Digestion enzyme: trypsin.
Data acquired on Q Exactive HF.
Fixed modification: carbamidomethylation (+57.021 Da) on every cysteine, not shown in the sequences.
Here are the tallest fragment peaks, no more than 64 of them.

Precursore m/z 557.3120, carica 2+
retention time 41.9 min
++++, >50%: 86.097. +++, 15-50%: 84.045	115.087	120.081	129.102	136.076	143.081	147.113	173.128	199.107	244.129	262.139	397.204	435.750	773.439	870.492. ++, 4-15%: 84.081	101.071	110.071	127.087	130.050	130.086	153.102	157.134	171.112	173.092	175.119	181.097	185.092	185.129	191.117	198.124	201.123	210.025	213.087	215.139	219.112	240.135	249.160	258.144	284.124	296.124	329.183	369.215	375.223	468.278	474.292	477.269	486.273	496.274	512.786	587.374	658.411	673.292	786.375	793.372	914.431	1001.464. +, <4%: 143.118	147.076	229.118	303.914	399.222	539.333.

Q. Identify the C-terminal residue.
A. It is lysine (K).

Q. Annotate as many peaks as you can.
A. immonium K-NH3 84.081, immonium L/I 86.097, a2 115.087, y1-H2O 129.102, y1-NH3 130.086, b2 143.081, y1 147.113, int AI-CO 157.134, int TP-CO 171.112, int AT 173.092, int TP-H2O 181.097, int PD-CO 185.092, int AI 185.129, int TP 199.107, int ID-CO 201.123, int PD 213.087, int ID 229.118, b3 244.129, y2 262.139, int PDA 284.124, y3 375.223, int PDAI 397.204, int DAIV 399.222, y8++ 435.750, y4 474.292, y9-H2O++ 477.269, y9++ 486.273, int PDAIV 496.274, y10-H2O++ 512.786, y5 587.374, y6 658.411, y7 773.439, y8 870.492

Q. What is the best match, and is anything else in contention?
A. AATPDAIVIDK
ID confidence: almost certain, 99%

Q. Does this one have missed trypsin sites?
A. None present.